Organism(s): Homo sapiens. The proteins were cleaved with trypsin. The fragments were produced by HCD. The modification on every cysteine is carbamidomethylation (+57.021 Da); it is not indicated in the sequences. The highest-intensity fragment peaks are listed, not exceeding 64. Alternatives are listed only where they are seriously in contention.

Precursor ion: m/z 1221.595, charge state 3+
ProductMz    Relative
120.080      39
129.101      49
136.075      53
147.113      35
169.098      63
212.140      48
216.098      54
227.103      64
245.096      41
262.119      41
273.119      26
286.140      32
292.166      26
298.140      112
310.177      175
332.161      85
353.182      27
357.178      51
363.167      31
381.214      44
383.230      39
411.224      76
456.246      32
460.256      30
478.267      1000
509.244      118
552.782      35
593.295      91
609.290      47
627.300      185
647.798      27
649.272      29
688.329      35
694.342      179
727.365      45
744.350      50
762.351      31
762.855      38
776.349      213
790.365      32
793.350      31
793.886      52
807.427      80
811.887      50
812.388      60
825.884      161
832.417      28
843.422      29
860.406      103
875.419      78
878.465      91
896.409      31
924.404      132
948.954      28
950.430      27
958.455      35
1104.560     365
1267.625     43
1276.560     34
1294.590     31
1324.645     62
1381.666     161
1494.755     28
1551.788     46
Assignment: M(ox)KGYSFGHPSSVAGEVVFNTGLGGYPEAITDPAYK
Confidence in the match: almost certain, 99%
Lower-ranked matches: none
PTMs: oxidation on M1; Protein: Carbamoyl-phosphate synthase [ammonia], mitochondrial (CPS1, P31327); Residues: 56-90; Taxon: Homo sapiens; Neutral mass: 3661.763 Da
Ion assignments: {"y1": 147.113, "y2": 310.177, "y3": 381.214, "y4": 478.267, "y5": 593.295, "y6": 694.342, "y7": 807.427, "y8": 878.465, "y10": 1104.560, "y10^2": 552.782, "y11": 1267.625, "y12": 1324.645, "y13": 1381.666, "y14": 1494.755, "b8": 924.404, "b12": 1294.590, "b12^2": 647.798, "b15^2": 776.349, "b16^2": 825.884, "b17^2": 875.419, "b18^2": 948.954, "y1-H2O": 129.101, "y2-H2O": 292.166, "y4-H2O": 460.256, "b2-CH4SO": 212.140, "b8-CH4SO": 860.406, "a8": 896.409, "int. PA": 169.098, "int. NT": 216.098, "int. PE": 227.103, "int. FN": 262.119, "int. NTG": 273.119, "int. GEV": 286.140, "int. PEA": 298.140, "int. PAY": 332.161, "int. VAGE": 357.178, "int. FNT": 363.167, "int. PEAI": 411.224, "int. PEAITD": 627.300, "imm(F)": 120.080, "imm(Y)": 136.075}